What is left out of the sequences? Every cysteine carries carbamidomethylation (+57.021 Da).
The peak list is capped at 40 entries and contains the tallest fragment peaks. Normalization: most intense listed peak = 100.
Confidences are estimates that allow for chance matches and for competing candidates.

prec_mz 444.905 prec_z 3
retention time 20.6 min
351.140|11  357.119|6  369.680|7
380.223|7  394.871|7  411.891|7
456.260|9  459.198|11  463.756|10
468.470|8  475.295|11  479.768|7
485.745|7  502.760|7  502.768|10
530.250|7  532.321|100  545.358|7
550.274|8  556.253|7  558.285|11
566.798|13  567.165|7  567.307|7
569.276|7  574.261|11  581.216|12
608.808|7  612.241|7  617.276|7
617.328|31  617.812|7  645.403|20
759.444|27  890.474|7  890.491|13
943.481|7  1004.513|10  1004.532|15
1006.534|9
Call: VTQNMNLGATRK
Probability correct: 99%
Molecular formula: C54H97N19O18S; Monoisotopic mass: 1331.6980 Da; Intensity explained: 58%; Source protein: RNA polymerase-associated protein RapA (NEF87_000478, A0ABY6HLL0); Species: Candidatus Lokiarchaeum; Order not shown by the fragments: A9-K12
Labelled peaks: y7²⁺ at 380.223 | y4 at 475.295 | y9²⁺ at 502.768 | y5 at 532.321 | b5-H2O at 556.253 | y10-NH3²⁺ at 558.285 | y10²⁺ at 566.798 | b5 at 574.261 | y11-NH3²⁺ at 608.808 | y11²⁺ at 617.328 | y6 at 645.403 | y7 at 759.444 | y8 at 890.491 | y9 at 1004.532

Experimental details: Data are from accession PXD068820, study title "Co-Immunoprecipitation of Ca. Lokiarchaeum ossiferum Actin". In terms of species, the sample is from Candidatus Lokiarchaeum ossiferum. Experimental condition: material: formaldehyde-crosslinked cell lysate; treatment: IgG beads (control); extract: immunoprecipitation, on-bead digest. The proteins had been digested by trypsin. Data were collected on timsTOF HT.